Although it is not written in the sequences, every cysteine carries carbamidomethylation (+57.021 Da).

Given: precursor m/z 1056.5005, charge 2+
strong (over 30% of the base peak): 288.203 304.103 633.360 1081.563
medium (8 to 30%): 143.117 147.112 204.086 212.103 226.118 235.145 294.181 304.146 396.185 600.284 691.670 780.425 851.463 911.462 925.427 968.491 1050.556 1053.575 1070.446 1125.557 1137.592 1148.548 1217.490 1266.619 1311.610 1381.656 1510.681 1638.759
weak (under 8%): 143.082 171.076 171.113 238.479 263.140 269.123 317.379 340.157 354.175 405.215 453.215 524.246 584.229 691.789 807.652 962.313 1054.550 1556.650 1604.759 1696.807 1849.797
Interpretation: VYPNGAEDESAQAFPLEFK (very strong)
Molecular formula: C96H138N22O32
Monoisotopic mass: 2110.9848 Da
Error: +0.8 ppm
Cleavages seen: 12 of 18
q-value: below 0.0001
Source protein: Pro-opiomelanocortin (POMC, P01190)
Stretches of unproven order: V1-Y2, P3-N4, G5-A6, A11-Q12, P15-E17
Peak annotations:
* 147.11 = y1
* 212.10 = int(PN)
* 235.15 = a2
* 263.14 = b2
* 269.12 = int(PNG)
* 294.18 = y2
* 405.22 = y3-H2O
* 584.23 = int(PNGAED)
* 633.36 = y5
* 780.43 = y6
* 851.46 = y7
* 925.43 = y17^2+
* 1050.56 = y9
* 1137.59 = y10
* 1266.62 = y11
* 1381.66 = y12
* 1510.68 = y13
* 1638.76 = y15

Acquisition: The sample derives from Bos taurus. Sample details: material: anterior pituitary; time: 21 weeks of age. Digestion protease: trypsin. Spectra were acquired by HCD fragmentation; the instrument was Q Exactive HF.